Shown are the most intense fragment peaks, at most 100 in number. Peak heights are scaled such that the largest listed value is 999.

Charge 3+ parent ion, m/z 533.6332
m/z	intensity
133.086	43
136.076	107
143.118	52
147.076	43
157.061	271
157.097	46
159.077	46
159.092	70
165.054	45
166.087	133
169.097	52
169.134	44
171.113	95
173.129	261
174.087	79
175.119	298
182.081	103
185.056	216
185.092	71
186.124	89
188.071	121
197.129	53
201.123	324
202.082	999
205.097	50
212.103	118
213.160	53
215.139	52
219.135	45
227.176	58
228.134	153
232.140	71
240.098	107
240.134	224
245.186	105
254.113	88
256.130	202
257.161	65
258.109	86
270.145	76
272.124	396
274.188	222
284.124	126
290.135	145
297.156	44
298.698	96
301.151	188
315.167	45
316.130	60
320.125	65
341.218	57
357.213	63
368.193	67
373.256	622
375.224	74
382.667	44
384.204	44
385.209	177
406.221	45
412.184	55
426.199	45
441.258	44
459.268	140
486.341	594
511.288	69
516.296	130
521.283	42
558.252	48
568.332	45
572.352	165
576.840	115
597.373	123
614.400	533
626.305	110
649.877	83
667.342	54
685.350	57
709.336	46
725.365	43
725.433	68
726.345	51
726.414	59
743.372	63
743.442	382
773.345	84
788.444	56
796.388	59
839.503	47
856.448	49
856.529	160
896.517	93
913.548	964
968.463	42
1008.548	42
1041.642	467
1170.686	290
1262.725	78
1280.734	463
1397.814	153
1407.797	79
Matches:
1. SNVQEKGLEQIVVR, confident, 99%
Modified residues: none; Calculated mass: 1597.8788 Da; Error: -0.6 ppm; Backbone bonds with an ion: 12 of 13; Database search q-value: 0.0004; Organism: Caenorhabditis elegans; Observed mass: 1597.878 Da
Explained peaks:
mz,ion
175.119,y1
274.188,y2
373.256,y3
486.341,y4
614.400,y5
743.442,y6
856.529,y7
913.548,y8
1041.642,y9
1170.686,y10
649.877,y11++
1397.814,y12
202.082,b2
301.151,b3
558.252,b5
743.372,b7
856.448,b8
257.161,y2-NH3
597.373,y5-NH3
725.433,y6-H2O
726.414,y6-NH3
839.503,y7-NH3
896.517,y8-NH3
576.840,y10-H2O++
1280.734,y11-H2O
185.056,b2-NH3
284.124,b3-NH3
412.184,b4-NH3
725.365,b7-H2O
726.345,b7-NH3
968.463,b9-NH3
174.087,a2
143.118,internal-GL-CO
171.113,internal-GL
186.124,internal-KG
213.160,internal-IV
228.134,internal-VQ
240.098,internal-QE-H2O
258.109,internal-QE
297.156,internal-EKG-H2O
315.167,internal-EKG
341.218,internal-QIV

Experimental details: The biological source of the sample is Caenorhabditis elegans. Conditions of this sample: strain: syp-4::ha(ie29); gfp::cosa-1(meIs8); genotype: HA-tagged SYP-4, GFP-tagged COSA-1; material: meiotic nuclei from germline; time: young adult (48 hours after L1); medium: peptone-enriched nematode growth medium with E. coli OP50; treatment: bait: anti-HA antibody (SYP-4::HA); extract: anti-HA immunoprecipitation, in-gel digestion. Proteins were proteolysed with chymotrypsin.